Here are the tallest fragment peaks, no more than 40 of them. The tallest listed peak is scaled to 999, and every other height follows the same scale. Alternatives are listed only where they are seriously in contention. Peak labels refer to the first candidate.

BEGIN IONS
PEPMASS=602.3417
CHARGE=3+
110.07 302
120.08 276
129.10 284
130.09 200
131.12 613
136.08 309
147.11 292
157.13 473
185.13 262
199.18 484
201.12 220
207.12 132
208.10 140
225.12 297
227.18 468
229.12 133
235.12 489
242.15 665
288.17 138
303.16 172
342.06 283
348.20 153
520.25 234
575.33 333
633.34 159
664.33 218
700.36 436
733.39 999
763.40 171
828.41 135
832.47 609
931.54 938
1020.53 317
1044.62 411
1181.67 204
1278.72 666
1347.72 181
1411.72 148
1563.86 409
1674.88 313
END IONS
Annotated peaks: y7 (733.39), y9 (931.54), y12 (1278.72), b2 (242.15), y8 (832.47), int PH (235.12), y10 (1044.62), y15 (1563.86), y5 (575.33), imm(H) (110.07), b2-NH3 (225.12), imm(F) (120.08), y11 (1181.67), int PHI (348.20), y5 2+ (288.17), int PH-CO (207.12)
Likeliest peptide: LQADVPHIVVGTPGRVF [confident]
Modifications: none | Molecular formula: C83H133N23O22 | Monoisotopic mass: 1803.9996 Da | Error: +2.1 ppm | Bond coverage: 8 of 16 | From protein: RNA helicase (eif4a1a, Q802C9) | Protein positions: 147-163 | Protein's organism: Danio rerio | Neutral mass: 1804.003 Da

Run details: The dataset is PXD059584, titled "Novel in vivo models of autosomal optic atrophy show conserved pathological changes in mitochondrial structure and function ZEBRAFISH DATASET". Sample: Danio rerio. Experimental condition: material: larval heads. Peptides were produced with trypsin as the protease. Mass spectrometer used: Q Exactive. Fragments with a clear isotope pattern were recalculated as singly charged ions.